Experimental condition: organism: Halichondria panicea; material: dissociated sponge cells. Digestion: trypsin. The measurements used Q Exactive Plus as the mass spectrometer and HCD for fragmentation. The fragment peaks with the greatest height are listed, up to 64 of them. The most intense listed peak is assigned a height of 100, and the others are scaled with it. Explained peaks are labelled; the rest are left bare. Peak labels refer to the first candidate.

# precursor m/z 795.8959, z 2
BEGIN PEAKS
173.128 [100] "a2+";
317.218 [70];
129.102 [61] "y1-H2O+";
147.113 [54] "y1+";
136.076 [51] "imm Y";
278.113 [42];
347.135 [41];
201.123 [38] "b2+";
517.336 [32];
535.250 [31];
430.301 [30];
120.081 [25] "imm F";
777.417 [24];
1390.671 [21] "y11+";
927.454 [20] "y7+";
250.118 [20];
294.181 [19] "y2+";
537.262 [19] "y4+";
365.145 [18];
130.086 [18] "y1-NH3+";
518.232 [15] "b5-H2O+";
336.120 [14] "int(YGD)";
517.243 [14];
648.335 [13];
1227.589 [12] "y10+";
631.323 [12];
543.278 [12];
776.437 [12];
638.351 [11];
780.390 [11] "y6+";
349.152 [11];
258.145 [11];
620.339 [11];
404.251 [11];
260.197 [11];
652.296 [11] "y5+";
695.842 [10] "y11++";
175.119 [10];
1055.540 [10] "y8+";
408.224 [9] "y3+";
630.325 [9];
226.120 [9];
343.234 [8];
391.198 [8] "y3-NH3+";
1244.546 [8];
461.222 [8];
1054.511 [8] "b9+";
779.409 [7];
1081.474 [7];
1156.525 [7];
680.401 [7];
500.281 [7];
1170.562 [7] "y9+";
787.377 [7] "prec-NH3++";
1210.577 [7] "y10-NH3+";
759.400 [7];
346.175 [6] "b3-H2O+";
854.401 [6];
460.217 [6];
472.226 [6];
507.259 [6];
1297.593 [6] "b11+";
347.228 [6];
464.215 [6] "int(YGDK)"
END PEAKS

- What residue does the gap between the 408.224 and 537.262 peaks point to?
  Here the gap is 129.038, a match for glutamate (E) with its residue mass of 129.043.

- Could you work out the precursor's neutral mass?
  The value is 1589.777 Da, the product of (m/z − 1.00728) and 2.

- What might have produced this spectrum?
  SIYGDKFKDENFK - near certain

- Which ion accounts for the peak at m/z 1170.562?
  What appears at m/z 1170.562 is y9+, namely the last 9 residues (DKFKDENFK), charge 1+.

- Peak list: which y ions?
  y1, y2, y3, y4, y5, y6, y7, y8, y9, y10 and y11.

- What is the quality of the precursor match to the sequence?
  The error is +2.9 ppm relative to the theoretical m/z of 795.8936.

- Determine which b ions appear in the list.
  b2, b9 and b11.